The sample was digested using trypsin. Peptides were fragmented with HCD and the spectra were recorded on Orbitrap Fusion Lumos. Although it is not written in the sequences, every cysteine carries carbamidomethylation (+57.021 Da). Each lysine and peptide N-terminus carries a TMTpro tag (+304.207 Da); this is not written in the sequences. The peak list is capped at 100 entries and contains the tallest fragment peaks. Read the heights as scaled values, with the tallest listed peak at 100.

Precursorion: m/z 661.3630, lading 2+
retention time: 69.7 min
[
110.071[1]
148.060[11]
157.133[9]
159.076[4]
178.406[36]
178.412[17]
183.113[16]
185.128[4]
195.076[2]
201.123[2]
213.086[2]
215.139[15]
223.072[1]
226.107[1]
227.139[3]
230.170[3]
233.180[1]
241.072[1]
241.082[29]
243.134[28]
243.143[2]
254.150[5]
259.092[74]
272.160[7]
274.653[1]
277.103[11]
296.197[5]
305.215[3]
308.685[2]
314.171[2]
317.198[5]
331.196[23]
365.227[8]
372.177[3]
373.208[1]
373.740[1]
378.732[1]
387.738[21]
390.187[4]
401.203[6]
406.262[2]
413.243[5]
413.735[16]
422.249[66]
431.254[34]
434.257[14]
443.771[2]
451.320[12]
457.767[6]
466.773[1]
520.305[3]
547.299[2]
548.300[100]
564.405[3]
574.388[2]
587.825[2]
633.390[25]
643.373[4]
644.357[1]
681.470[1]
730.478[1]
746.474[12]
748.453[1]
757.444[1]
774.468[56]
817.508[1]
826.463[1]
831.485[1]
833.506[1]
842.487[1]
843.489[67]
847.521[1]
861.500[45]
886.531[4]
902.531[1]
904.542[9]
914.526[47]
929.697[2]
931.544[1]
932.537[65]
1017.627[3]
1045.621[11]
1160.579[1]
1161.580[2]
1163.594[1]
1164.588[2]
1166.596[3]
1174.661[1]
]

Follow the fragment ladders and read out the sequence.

Precursor record: m/z 661.3630 | charge 2+ | neutral mass 1320.711 Da.

The y ions, taken from the C-terminus, build up from water plus a proton (19.018):
y1 148.060: +129.042 = E
y2 277.103: +129.043 = E
y3 390.187: +113.084 = L/I
How far from the last y ion to MH+? 931.53 = a stretch of undetermined residues

The b ladder begins at 1.007 (a proton) and is read from the N-terminus:
b1 434.257: +433.250 = E with the terminal +304.21
b2 548.300: +114.043 = N
b4 774.468: +226.168 = perhaps L/I + L/I
b5 861.500: +87.032 = S
b6 932.537: +71.037 = A
b7 1045.621: +113.084 = L/I
b8 1174.661: +129.040 = E
Last b -> MH+ - H2O (whole peptide): 129.05 = E

These singly charged ions give only part of the sequence: EN[gap 226.168]SALEE. L stands for leucine or isoleucine, which have the same mass.

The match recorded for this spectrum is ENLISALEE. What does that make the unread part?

226.168 = LI (calculated 226.168)
The peptide's calculated mass is 1320.710 Da.

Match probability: 0.99
Fragment matches: [(148.060, "y1"), (277.103, "y2"), (390.187, "y3"), (434.257, "b1"), (548.300, "b2"), (774.468, "b4"), (861.500, "b5"), (932.537, "b6"), (1045.621, "b7"), (1174.661, "b8"), (259.092, "y2-H2O"), (372.177, "y3-H2O"), (643.373, "b3-H2O"), (644.357, "b3-NH3"), (757.444, "b4-NH3"), (843.489, "b5-H2O"), (914.526, "b6-H2O"), (406.262, "a1"), (520.305, "a2"), (633.390, "a3"), (746.474, "a4"), (833.506, "a5"), (904.542, "a6"), (1017.627, "a7"), (157.133, "internal AL-CO"), (159.076, "internal SA"), (183.113, "internal IS-H2O"), (185.128, "internal AL"), (201.123, "internal IS"), (215.139, "internal LE-CO"), (243.134, "internal LE"), (254.150, "internal ISA-H2O"), (272.160, "internal ISA"), (314.171, "internal ALE"), (401.203, "internal SALE"), (305.215, "cleaved tag")]